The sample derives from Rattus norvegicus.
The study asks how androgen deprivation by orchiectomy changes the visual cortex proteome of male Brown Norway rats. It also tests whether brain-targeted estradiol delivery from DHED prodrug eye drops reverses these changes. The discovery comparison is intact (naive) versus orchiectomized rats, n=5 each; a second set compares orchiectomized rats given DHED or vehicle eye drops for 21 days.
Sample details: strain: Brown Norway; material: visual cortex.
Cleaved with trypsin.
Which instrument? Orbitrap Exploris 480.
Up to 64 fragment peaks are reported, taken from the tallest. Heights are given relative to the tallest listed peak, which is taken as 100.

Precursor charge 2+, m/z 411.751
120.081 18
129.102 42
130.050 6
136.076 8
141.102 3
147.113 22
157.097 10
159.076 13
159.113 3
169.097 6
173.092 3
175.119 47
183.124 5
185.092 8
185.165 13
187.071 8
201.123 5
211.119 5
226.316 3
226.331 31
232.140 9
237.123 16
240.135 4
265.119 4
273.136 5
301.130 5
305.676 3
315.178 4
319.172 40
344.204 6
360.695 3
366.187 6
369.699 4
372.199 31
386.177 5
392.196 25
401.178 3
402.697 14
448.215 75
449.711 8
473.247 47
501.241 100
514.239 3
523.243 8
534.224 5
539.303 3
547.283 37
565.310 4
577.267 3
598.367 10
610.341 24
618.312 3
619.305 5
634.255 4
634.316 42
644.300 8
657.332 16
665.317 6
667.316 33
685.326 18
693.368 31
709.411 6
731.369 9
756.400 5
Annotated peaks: 175.119 (y(1) +R), 539.303 (y(4) +NHI), 610.341 (y(5) +A), 305.676 (y(5)^2), 709.411 (y(6) +V), 185.165 (a(2))
Call: IVANHIR, probability 0.90
Theoretical neutral mass: 821.4872 Da
Explained intensity: 10%
Bond coverage: 4 of 6
Protein: Dynamin-3 (Dnm3, Q08877)
Position in protein: 459-465
Organism: Rattus norvegicus